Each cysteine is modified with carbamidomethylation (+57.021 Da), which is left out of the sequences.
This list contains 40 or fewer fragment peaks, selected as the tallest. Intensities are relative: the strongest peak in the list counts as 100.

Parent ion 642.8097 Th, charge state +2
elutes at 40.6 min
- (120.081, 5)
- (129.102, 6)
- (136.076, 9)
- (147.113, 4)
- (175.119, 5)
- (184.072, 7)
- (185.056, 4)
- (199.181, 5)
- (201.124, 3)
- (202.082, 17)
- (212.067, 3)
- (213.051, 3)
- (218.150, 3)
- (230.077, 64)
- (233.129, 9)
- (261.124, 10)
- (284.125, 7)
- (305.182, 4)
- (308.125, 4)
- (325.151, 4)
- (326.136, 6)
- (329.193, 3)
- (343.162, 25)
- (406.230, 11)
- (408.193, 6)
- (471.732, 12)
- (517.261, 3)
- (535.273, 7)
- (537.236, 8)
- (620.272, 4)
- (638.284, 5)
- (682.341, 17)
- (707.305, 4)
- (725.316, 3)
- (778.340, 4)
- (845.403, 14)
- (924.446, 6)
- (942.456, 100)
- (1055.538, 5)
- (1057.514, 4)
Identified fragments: 147.113 = y1; 218.150 = y2; 305.182 = y3; 406.230 = y4; 535.273 = y5; 682.341 = y6; 845.403 = y7; 942.456 = y8; 471.732 = y8(2+); 1055.538 = y9; 230.077 = b2; 343.162 = b3; 129.102 = y1-H2O; 201.124 = y2-NH3; 517.261 = y5-H2O; 924.446 = y8-H2O; 212.067 = b2-H2O; 213.051 = b2-NH3; 325.151 = b3-H2O; 326.136 = b3-NH3; 202.082 = a2; 233.129 = internal PY-CO; 261.124 = internal PY; 408.193 = internal PYF; 537.236 = internal PYFE; 638.284 = internal PYFET; 725.316 = internal PYFETS; 120.081 = immonium F; 136.076 = immonium Y
Possible peptides:
1. NDIPYFETSAK (prob. 99%)
Modifications: none
Molecular formula: C58H85N13O20
Calculated mass: 1283.6034 Da
Error: +1.1 ppm
Backbone bonds with an ion: 9 of 10
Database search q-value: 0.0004
Order taken from the database: N1-D2

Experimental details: Sample conditions: organism: Meandrina meandrites; material: coral nubbin (tissue with skeleton). Digestion enzyme: trypsin. These spectra were measured on Orbitrap Fusion Lumos.